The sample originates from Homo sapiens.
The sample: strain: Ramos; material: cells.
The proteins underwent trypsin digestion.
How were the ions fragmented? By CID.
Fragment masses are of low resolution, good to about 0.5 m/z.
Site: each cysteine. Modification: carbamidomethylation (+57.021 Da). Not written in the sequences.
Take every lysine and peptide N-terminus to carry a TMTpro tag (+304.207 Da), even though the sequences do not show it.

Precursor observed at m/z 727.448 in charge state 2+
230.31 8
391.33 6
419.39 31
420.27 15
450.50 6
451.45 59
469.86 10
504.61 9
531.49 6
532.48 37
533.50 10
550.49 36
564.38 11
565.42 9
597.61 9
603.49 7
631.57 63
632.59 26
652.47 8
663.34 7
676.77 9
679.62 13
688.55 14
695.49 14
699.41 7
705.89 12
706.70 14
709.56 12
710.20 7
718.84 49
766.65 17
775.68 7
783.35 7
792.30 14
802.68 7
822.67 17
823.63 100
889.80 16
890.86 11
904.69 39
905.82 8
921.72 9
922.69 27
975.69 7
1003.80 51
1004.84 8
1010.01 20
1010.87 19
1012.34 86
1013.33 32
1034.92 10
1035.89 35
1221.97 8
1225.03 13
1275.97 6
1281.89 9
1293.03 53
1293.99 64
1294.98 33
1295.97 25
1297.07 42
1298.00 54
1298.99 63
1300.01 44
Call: NLVGSEVK
Certainty: near certain, 99%
Modified residues: only the fixed ones | Theoretical neutral mass: 1452.8797 Da | Stretches of unproven order: none
Peak annotations: 451.45 y1 | 550.49 y2 | 679.62 y3 | 766.65 y4 | 823.63 y5 | 922.69 y6 | 1035.89 y7 | 419.39 b1 | 532.48 b2 | 631.57 b3 | 688.55 b4 | 775.68 b5 | 904.69 b6 | 1003.80 b7 | 391.33 a1 | 504.61 a2 | 603.49 a3 | 975.69 a7 | 718.84 p-H2O²⁺ | 632.59 b3 13C | 905.82 b6 13C | 1004.84 b7 13C